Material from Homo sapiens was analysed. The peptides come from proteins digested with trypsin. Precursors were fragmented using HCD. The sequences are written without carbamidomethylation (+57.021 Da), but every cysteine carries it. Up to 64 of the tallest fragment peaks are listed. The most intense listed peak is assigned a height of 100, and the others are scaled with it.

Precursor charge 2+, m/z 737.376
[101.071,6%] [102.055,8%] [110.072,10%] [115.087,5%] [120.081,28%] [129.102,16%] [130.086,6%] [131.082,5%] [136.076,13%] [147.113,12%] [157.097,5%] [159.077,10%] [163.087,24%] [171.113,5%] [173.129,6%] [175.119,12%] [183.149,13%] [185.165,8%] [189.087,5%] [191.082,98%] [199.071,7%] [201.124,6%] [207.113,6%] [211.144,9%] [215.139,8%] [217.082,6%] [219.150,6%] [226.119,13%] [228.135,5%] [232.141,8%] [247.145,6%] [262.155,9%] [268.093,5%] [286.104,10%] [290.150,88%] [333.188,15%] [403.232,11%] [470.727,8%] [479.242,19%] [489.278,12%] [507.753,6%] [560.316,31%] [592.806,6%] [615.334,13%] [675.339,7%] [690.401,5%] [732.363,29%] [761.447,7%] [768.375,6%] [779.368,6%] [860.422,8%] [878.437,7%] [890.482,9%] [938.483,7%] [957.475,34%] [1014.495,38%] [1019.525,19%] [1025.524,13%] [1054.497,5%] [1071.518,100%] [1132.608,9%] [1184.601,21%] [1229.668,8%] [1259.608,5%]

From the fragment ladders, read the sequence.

The neutral mass of the precursor (m/z 737.376, 2+) is 1472.737 Da.

The y ladder begins at 19.018 (water plus a proton) and is read from the C-terminus:
y1 175.119: +156.101 = R
y2 232.141: +57.022 = G
y3 333.188: +101.047 = T
y? 489.278: +156.090 = possibly R, or G + V (order not shown)
y? 560.316: +71.038 = A
y? 675.339: +115.023 = D
y? 732.363: +57.024 = G
y? 860.422: +128.059 = Q
y? 957.475: +97.053 = P
y? 1014.495: +57.020 = G
y? 1071.518: +57.023 = G
y? 1184.601: +113.083 = L/I
Final y -> MH+: 289.14 = a gap of unknown composition

b ladder as read from the N-terminus, with a proton (1.007) as the base:
b1 191.082: +190.075 = F with the terminal +43.01
b2 290.150: +99.068 = V
b3 403.232: +113.082 = L/I

These steps get as far as [+43.0058]-FVLGGPQGDA<156.090>TGR, leaving the gaps open. I and L are not distinguished.

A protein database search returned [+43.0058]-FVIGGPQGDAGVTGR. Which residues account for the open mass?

GV accounts for the 156.090 gap (calc. 156.090).
Calculated mass 1472.737 Da; observed 1472.737 Da.

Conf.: 0.99
Interpreted peaks: y1 (175.119), y2 (232.141), y3 (333.188), y5 (489.278), y6 (560.316), y7 (675.339), y8 (732.363), y9 (860.422), y10 (957.475), y10++ (479.242), y11 (1014.495), y11++ (507.753), y12 (1071.518), y13 (1184.601), y13++ (592.806), b1 (191.082), b2 (290.150), b3 (403.232), y10-NH3++ (470.727), y12-NH3 (1054.497), a1 (163.087), a2 (262.155), int. GV-CO (129.102), int. GV (157.097), int. IG (171.113), int. VT-CO (173.129), int. VT (201.124), int. PQ (226.119), int. IGG (228.135), imm. Q (101.071), imm. F (120.081)
Looks chimeric with: SASPLEEATLSELK (2+, m/z 737.89): y1 (147.113), b2 (159.077), y6 (690.401), y8 (890.482), y9 (1019.525), y10 (1132.608), y11 (1229.668)